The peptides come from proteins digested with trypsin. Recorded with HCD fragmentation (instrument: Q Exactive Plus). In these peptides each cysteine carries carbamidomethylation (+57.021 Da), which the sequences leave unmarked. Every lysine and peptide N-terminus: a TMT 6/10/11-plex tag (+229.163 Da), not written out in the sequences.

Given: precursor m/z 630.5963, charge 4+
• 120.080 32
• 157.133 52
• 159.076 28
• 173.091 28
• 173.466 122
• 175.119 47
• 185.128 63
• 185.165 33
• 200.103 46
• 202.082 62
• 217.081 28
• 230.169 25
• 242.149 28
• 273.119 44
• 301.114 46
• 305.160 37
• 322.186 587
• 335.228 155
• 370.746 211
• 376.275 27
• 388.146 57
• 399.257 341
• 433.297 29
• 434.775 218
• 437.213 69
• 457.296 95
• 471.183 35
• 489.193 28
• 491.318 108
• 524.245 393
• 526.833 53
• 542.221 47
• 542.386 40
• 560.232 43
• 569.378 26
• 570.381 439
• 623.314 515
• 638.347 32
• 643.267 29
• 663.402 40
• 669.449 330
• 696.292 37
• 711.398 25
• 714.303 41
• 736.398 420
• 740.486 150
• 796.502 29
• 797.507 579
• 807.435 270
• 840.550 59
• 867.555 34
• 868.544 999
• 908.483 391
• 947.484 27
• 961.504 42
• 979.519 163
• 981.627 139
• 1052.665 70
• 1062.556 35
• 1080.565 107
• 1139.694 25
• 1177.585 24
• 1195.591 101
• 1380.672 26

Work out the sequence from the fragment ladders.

For precursor m/z 630.5963 and charge 4+: neutral mass 2518.356 Da.

y ladder (C-terminus first), start = water + proton (19.018):
y1 175.119: +156.101 = R
y2 322.186: +147.067 = F
y3 437.213: +115.027 = D
y4 524.245: +87.032 = S
y5 623.314: +99.069 = V
y6 736.398: +113.084 = L/I
y7 807.435: +71.037 = A
y8 908.483: +101.048 = T
y9 979.519: +71.036 = A
y10 1080.565: +101.046 = T
y11 1195.591: +115.026 = D
y 1380.672: +185.081 = possibly A + N, or G + Q (order not shown)
Whole peptide (MH+) minus the last y ion: 1138.69 = a gap, not read here

b series from the N-terminal end, starting value H+ (1.007):
b2 457.296: +456.289 = possibly A + R, or L/I + N, or Q + V, after taking off the terminal +229.16 (order not shown)
b3 570.381: +113.085 = L/I
b4 669.449: +99.068 = V
b5 740.486: +71.037 = A
b6 797.507: +57.021 = G
b7 868.544: +71.037 = A
b8 981.627: +113.083 = L/I
b9 1052.665: +71.038 = A
b10 1139.694: +87.029 = S

Together the steps give {456.289}LVAGALAS{185.081}DTATALVSDFR, with each open stretch written as its mass. Read L as L or I.

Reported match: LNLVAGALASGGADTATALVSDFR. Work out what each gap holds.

- [TMT6plex]-LN: calculated 456.290, observed 456.289
- GGA: calculated 185.080, observed 185.081
Its calculated mass is 2518.359 Da, and the precursor gives 2518.356.

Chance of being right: 99%
Peak assignments: imm(F) (120.08) | AL-CO internal (157.13) | AS internal (159.08) | TA internal (173.09) | y1 (175.12) | AL internal (185.13) | AGA internal (200.10) | SGG internal (202.08) | DT internal (217.08) | tag ion (230.17) | GAL internal (242.15) | ASGG internal (273.12) | GGAD internal (301.11) | y2-NH3 (305.16) | y2 (322.19) | y3 (437.21) | b2 (457.30) | y4 (524.25) | a3 (542.39) | b3 (570.38) | y5 (623.31) | b4 (669.45) | y6 (736.40) | b5 (740.49) | b6 (797.51) | y7 (807.44) | a7 (840.55) | b7 (868.54) | y8 (908.48) | y9-H2O (961.50) | y9 (979.52) | b8 (981.63) | b9 (1052.67) | y10-H2O (1062.56) | y10 (1080.57) | b10 (1139.69) | y11-H2O (1177.59) | y11 (1195.59) | y14 (1380.67)